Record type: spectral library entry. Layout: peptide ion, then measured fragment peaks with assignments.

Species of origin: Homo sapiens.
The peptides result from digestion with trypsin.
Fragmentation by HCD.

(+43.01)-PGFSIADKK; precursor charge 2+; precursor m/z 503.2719
101.071	6	?
104.053	6	?
110.072	45	?
113.071	48	a1
113.108	18	?
114.055	7	?
114.111	19	?
117.115	15	?
120.081	53	immonium F
121.122	13	?
127.087	7	?
129.103	56	y1-H2O
130.087	17	y1-NH3
136.076	17	?
141.066	40	b1
143.118	5	?
147.113	26	y1
155.082	24	?
167.056	13	?
170.093	6	a2
173.129	12	internal SI-CO
175.119	23	?
185.165	6	?
198.088	67	b2
199.180	5	?
201.124	10	internal SI
201.184	13	?
219.194	10	?
222.249	7	?
226.119	10	?
244.129	12	internal DK
257.197	6	y2-H2O
259.094	5	?
272.173	14	?
275.208	53	y2
285.134	6	?
299.062	27	?
300.135	7	?
302.151	7	?
315.167	6	internal ADK
317.161	19	a3
323.223	7	?
344.977	5	?
345.156	9	b3
354.126	10	?
371.173	6	?
389.183	6	?
390.235	11	y3
414.177	12	b4-H2O
415.038	9	?
441.225	5	?
450.949	6	?
461.272	24	y4
472.764	10	?
481.769	100	?
572.267	8	?
574.356	19	y5
661.388	70	y6
688.330	15	?
808.457	26	y7
823.346	8	?
847.472	5	y8-H2O
865.478	68	y8
875.461	10	?
Reliability: 99%

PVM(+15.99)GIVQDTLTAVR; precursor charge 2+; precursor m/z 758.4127
110.071	3	?
120.081	10	?
129.102	8	?
136.076	14	?
147.113	7	?
157.134	15	?
166.086	5	?
169.133	51	a2
175.119	16	y1
185.092	7	?
197.128	37	b2
200.140	6	internal VQ-CO
205.064	10	internal M(+15.99)G
228.134	7	internal VQ
244.093	3	internal QD
268.129	3	?
279.134	24	?
280.165	6	b3-CH4SO
285.156	6	?
290.153	16	?
299.061	11	?
299.170	5	?
317.145	7	?
318.149	26	internal M(+15.99)GI
327.128	5	?
332.128	6	?
337.186	7	b4-CH4SO
344.164	44	b3
345.224	9	y3
389.223	7	?
401.185	31	b4
415.037	6	?
417.216	7	internal VM(+15.99)GI
422.276	8	?
446.272	9	y4
450.271	9	b5-CH4SO
486.276	24	a5
514.269	22	b5
549.337	3	b6-CH4SO
556.289	3	?
559.358	8	y5
585.346	3	a6
613.334	7	b6
626.423	9	?
659.363	20	?
660.402	26	y6
660.860	6	?
726.415	22	precursor-CH4SO++
763.484	6	?
775.433	24	y7
829.424	9	?
850.500	7	?
903.490	57	y8
969.979	6	?
999.533	3	?
1002.557	100	y9
1018.497	6	?
1111.569	5	?
1115.640	9	y10
1172.667	57	y11
1255.698	21	y12-CH4SO
1257.715	6	?
1317.721	14	?
1319.702	23	y12
Reliability: 99%

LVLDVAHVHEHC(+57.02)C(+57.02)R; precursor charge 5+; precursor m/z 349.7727
129.102	7	?
136.087	6	?
142.086	6	?
166.061	19	?
169.097	8	?
175.119	11	y1
181.108	16	internal AH-CO
183.112	11	?
185.164	100	a2
187.107	98	internal DV-CO
192.076	18	?
201.123	19	internal LD-CO
209.103	67	internal AH
209.139	35	internal HV-CO
213.159	46	b2
215.102	23	internal DV
220.107	7	?
221.091	14	?
229.117	21	internal LD
237.134	40	internal HV
239.112	6	internal HE-CO
249.097	8	internal HE-H2O
267.108	13	internal HE
306.653	7	?
308.171	41	internal VAH
316.622	25	y4++
328.185	9	internal VLD
335.148	14	y2
341.218	10	?
356.182	9	?
366.176	8	internal VHE
372.137	11	y5-H2O++
378.826	72	y8+++
381.144	7	y5++
394.171	6	?
395.202	7	?
402.505	64	y9+++
404.167	6	internal HEH
417.236	6	?
423.196	19	internal DVAH
431.662	9	?
435.527	16	y10+++
441.269	6	b4
445.228	6	internal AHVH
449.672	59	y6++
473.869	14	y11+++
478.151	7	y3-NH3
495.178	68	y3
499.206	57	y7++
503.234	6	internal HVHE
522.264	8	?
550.216	6	?
567.735	47	y8++
574.271	6	?
594.746	7	y9-NH3++
603.254	79	y9++
632.236	64	y4
652.787	17	y10++
710.302	28	y11++
743.267	6	y5-H2O
761.279	69	y5
881.307	5	y6-NH3
898.337	89	y6
997.405	38	y7
Reliability: 99%